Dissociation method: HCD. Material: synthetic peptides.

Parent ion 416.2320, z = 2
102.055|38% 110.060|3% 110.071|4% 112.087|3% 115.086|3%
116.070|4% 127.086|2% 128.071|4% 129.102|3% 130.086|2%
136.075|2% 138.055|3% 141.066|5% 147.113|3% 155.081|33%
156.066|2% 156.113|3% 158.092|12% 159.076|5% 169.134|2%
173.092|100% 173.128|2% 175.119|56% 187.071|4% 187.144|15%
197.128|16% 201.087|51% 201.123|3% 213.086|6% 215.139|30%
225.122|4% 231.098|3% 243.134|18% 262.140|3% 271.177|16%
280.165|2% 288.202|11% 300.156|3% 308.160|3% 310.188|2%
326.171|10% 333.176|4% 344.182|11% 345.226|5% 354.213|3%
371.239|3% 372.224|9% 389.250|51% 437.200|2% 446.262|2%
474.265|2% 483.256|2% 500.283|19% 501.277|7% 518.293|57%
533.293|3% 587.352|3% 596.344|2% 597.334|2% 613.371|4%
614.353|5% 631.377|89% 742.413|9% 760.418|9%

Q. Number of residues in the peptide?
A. Length: 7 residues.

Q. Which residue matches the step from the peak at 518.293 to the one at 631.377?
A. Between the peaks lies a gap of 113.084, matching leucine or isoleucine (L/I), for which the residue mass is 113.084.

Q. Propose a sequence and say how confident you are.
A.
  AELETLR (99%)

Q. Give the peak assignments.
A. 173.09 -> a_2, 631.38 -> y_5, 518.29 -> y_4, 175.12 -> y_1, 389.25 -> y_3, 201.09 -> b_2, 102.06 -> immonium E, 215.14 -> int TL, 500.28 -> y_4-H2O, 243.13 -> int EL, 271.18 -> y_2-NH3, 197.13 -> int TL-H2O, 187.14 -> int TL-CO, 158.09 -> y_1-NH3, 288.20 -> y_2, 344.18 -> int LET, 326.17 -> int LET-H2O, 372.22 -> y_3-NH3, 742.41 -> y_6-H2O, 760.42 -> y_6, 213.09 -> int ET-H2O, 614.35 -> y_5-NH3, 613.37 -> y_5-H2O, 225.12 -> int EL-H2O, 231.10 -> int ET, 371.24 -> y_3-H2O, 112.09 -> immonium R-NH3

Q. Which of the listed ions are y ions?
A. y1, y2, y3, y4, y5 and y6.